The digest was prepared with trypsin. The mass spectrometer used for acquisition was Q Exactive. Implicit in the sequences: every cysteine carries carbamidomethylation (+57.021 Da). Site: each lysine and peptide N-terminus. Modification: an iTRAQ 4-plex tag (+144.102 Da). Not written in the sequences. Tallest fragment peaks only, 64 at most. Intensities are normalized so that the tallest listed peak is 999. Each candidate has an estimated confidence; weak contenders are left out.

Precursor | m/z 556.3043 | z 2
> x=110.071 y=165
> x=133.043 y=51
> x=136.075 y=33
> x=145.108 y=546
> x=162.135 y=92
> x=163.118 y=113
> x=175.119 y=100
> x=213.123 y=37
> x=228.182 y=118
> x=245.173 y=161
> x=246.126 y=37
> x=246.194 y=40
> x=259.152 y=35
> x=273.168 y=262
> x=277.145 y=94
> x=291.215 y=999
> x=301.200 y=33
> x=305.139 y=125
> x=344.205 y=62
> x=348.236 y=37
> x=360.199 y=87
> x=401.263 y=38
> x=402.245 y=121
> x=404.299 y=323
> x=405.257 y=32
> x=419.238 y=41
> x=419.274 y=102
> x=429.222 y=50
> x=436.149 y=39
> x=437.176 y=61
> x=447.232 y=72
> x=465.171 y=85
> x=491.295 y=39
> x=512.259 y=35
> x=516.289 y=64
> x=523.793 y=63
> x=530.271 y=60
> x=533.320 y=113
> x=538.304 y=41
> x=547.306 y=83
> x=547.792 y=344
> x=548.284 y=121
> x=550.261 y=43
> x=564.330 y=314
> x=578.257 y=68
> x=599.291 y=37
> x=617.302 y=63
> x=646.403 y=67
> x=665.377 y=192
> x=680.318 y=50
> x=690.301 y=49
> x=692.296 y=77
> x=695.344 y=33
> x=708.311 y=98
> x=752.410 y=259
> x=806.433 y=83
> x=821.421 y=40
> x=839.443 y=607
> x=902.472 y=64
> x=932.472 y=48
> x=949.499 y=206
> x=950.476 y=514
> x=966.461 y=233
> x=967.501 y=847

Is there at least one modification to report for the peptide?
Modifications to report: none.

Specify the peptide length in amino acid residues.
Number of residues: 7.

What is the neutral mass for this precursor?
1110.594 Da, from (m/z − 1.00728) × 2.

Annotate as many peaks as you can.
y1 +K (291.215) | y2 +L (404.299) | y3 +C (564.330) | y4 +T (665.377) | y5 +S (752.410) | y6 +S (839.443) | b1 +Q (273.168) | b2 +S (360.199) | b3 +S (447.232) | b4 +T (548.284) | b5 +C (708.311) | b3-H2O (429.222) | b4-H2O (530.271) | b5-H2O (690.301) | a1 (245.173) | a3 (419.238) | a5 (680.318) | precursor-NH3^2+ (547.792) | int SSTC (436.149) | immonium C(cam) (133.043) | cleaved tag (145.108)

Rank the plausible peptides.
QSSTCLK
Match probability: 0.99
Other candidates: none close

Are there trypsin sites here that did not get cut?
No.